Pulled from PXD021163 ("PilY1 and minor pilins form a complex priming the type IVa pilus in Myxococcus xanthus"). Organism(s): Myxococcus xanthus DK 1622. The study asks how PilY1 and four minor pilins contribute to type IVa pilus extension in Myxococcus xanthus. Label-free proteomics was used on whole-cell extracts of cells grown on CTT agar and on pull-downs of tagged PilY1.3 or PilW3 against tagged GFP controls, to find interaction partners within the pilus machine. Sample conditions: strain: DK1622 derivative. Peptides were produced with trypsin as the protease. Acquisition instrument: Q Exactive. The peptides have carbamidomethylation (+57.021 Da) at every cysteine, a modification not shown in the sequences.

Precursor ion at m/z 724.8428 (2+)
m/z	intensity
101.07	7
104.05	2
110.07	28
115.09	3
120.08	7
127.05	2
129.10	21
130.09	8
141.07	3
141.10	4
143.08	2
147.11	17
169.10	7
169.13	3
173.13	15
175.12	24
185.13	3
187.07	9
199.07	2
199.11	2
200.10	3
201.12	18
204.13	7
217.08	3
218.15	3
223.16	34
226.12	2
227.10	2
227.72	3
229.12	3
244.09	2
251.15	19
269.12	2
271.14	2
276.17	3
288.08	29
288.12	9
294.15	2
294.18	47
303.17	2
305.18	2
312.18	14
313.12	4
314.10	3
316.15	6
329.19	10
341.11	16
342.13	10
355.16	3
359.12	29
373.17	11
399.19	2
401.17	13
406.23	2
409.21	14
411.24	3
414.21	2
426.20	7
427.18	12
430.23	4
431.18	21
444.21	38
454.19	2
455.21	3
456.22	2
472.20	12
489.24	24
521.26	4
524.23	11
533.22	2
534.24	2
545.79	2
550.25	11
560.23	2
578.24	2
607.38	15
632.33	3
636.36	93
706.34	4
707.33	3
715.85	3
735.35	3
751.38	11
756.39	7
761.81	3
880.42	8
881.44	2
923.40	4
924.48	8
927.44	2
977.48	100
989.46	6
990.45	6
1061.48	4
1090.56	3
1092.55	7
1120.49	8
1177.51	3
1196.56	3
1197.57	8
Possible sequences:
* AN(+0.98)GDLPEDPQVHR, probability 98%
Molecular formula: C60H93N19O23 | Matched intensity: 48% | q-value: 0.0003 | Organism: Myxococcus xanthus | Order taken from the database: A1-N2, P9-Q10
Explained peaks: 175.12 y1+, 312.18 y2+, 411.24 y3+, 636.36 y5+, 751.38 y6+, 880.42 y7+, 977.48 y8+, 489.24 y8++, 1090.56 y9+, 545.79 y9++, 187.07 b2+, 244.09 b3+, 359.12 b4+, 472.20 b5+, 341.11 b4-H2O+, 454.19 b5-H2O+, 444.21 a5+, 288.08 internal-N(+0.98)GD, 342.13 internal-PED, 401.17 internal-N(+0.98)GDL, 101.07 Q immonium, 110.07 H immonium